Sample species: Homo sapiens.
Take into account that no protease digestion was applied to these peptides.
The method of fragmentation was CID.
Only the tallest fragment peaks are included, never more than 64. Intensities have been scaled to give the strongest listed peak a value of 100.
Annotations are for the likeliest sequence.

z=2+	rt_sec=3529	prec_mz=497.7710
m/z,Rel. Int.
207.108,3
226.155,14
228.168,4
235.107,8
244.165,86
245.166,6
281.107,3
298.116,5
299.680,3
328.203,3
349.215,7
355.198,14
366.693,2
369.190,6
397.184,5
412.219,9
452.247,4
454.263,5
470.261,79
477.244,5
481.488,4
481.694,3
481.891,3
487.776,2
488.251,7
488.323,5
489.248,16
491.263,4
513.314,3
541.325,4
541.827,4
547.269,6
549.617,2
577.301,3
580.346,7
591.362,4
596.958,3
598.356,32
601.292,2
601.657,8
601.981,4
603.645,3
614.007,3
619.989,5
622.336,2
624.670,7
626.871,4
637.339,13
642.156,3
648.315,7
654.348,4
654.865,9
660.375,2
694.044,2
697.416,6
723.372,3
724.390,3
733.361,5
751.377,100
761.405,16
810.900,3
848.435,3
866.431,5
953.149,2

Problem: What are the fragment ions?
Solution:
- y2-H2O, 226.155
- y2, 244.165
- b2, 298.116
- y5 2+, 299.680
- y6 2+, 349.215
- y3-H2O, 355.198
- a3, 369.190
- b3, 397.184
- y4-H2O, 452.247
- internal-VKPE, 454.263
- y4, 470.261
- y5-H2O, 580.346
- y5, 598.356
- b5, 622.336
- y6, 697.416
- b6-H2O, 733.361
- b6, 751.377
- b7, 848.435

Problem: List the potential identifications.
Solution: [Gln->pyro-Glu]-QWVKPEPK (confidence 0.99)